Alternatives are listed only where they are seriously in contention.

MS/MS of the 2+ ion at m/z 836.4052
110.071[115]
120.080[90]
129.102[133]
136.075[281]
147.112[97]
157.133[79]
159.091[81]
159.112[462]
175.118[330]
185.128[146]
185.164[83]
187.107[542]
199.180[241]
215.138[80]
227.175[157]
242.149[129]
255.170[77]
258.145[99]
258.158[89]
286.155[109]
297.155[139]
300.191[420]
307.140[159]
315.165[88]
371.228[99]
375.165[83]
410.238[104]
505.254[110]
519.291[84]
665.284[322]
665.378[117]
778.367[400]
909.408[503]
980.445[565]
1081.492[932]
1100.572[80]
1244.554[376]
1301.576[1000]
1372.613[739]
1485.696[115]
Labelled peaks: y1 +R = 175.118; y4 +C(cam)AV = 505.254; y5 +C(cam) = 665.284; y6 +L = 778.367; y7 +M = 909.408; y8 +A = 980.445; y9 +T = 1081.492; y10 +Y = 1244.554; y11 +G = 1301.576; y12 +A = 1372.613; y13 +I = 1485.696; b2 +SV = 187.107; b3 +I = 300.191; b4 +A = 371.228; b5-H2O = 410.238; a2 = 159.112; int IA-CO = 157.133; int IA = 185.128; int IAG = 242.149; Imm-Y = 136.075
Interpretation: SVIAGYTAMLC(cam)C(cam)AVR
ID confidence: 99%
Modifications: carbamidomethylation on C11 and carbamidomethylation on C12 | Calculated mass: 1670.7943 Da | Error: +1.0 ppm | Bonds covered: 11 of 14 | Protein's organism: Homo sapiens

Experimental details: organism=Homo sapiens. Digestion enzyme: trypsin. Fragmentation mode: HCD.